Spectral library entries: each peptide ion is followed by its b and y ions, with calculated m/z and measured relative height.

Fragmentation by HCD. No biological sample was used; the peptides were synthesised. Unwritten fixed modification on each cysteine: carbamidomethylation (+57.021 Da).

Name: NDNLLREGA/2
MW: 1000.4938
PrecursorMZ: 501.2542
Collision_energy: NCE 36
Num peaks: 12
147.0764 8 y(2)
230.0771 50 b(2)
276.1190 2 y(3)
344.1201 21 b(3)
432.2201 61 y(4)
457.2041 4 b(4)
545.3042 100 y(5)
658.3882 56 y(6)
726.3893 4 b(6)
772.4312 74 y(7)
855.4319 1 b(7)
887.4581 20 y(8)

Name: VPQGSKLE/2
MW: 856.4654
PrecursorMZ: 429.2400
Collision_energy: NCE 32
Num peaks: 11
148.0604 14 y(1)
197.1284 6 b(2)
261.1445 5 y(2)
331.1794 1 y(6)^2+
379.7058 100 y(7)^2+
389.2395 5 y(3)
476.2715 2 y(4)
533.2930 27 y(5)
597.3355 2 b(6)
661.3515 14 y(6)
758.4043 11 y(7)

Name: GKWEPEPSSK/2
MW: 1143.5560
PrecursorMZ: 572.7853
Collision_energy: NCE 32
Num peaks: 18
147.1128 5 y(1)
186.1237 50 b(2)
234.1448 7 y(2)
321.1768 3 y(3)
322.6661 2 y(6)^2+
372.2030 20 b(3)
418.2296 71 y(4)
456.2165 2 b(8)^2+
480.2271 2 y(8)^2+
501.2456 19 b(4)
544.2745 4 y(9)^2+
547.2722 4 y(5)
644.3250 100 y(6)
727.3409 5 b(6)
773.3676 20 y(7)
911.4258 1 b(8)
959.4469 42 y(8)
998.4578 1 b(9)

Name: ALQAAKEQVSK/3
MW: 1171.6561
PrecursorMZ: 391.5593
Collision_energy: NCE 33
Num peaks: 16
147.1128 50 y(1)
185.1284 34 b(2)
234.1448 100 y(2)
313.1870 9 b(3)
333.2133 25 y(3)
359.7083 30 y(6)^2+
384.2242 3 b(4)
395.2269 30 y(7)^2+
430.7455 33 y(8)^2+
461.2718 19 y(4)
494.7747 4 y(9)^2+
551.3168 1 y(10)^2+
590.3144 46 y(5)
718.4094 24 y(6)
789.4465 22 y(7)
860.4836 10 y(8)

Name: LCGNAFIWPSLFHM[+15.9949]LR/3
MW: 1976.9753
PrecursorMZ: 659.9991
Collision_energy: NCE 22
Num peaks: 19
274.1220 25 b(2)
331.1435 1 b(3)
445.1864 3 b(4)
508.7709 22 y(8)^2+
516.2235 3 b(5)
572.2973 3 y(4)
601.8106 19 y(9)^2+
658.3526 11 y(10)^2+
663.2919 3 b(6)
719.3657 2 y(5)
731.8868 23 y(11)^2+
767.4054 11 y(12)^2+
776.3760 6 b(7)
824.4269 7 y(13)^2+
852.9376 100 y(14)^2+
932.9529 22 y(15)^2+
962.4553 4 b(8)
1016.5346 18 y(8)
1202.6139 5 y(9)

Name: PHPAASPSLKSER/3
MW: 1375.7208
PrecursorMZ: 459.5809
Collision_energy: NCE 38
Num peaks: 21
175.1190 17 y(1)
235.1190 100 b(2)
260.1479 1 y(4)^2+
304.1616 2 y(2)
360.2060 3 y(6)^2+
391.1936 17 y(3)
403.2088 1 b(4)
408.7323 18 y(7)^2+
452.2484 9 y(8)^2+
474.2459 2 b(5)
487.7669 3 y(9)^2+
519.2885 17 y(4)
523.2855 5 y(10)^2+
561.2780 2 b(6)
571.8118 7 y(11)^2+
632.3726 11 y(5)
719.4046 15 y(6)
816.4574 57 y(7)
903.4894 25 y(8)
974.5266 32 y(9)
1045.5636 24 y(10)

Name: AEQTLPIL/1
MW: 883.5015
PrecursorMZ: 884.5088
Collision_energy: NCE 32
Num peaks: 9
201.0870 15 b(2)
245.1860 9 y(2)
329.1456 25 b(3)
342.2387 100 y(3)
430.1932 94 b(4)
455.3228 24 y(4)
543.2773 63 b(5)
640.3301 12 b(6)
753.4141 5 b(7)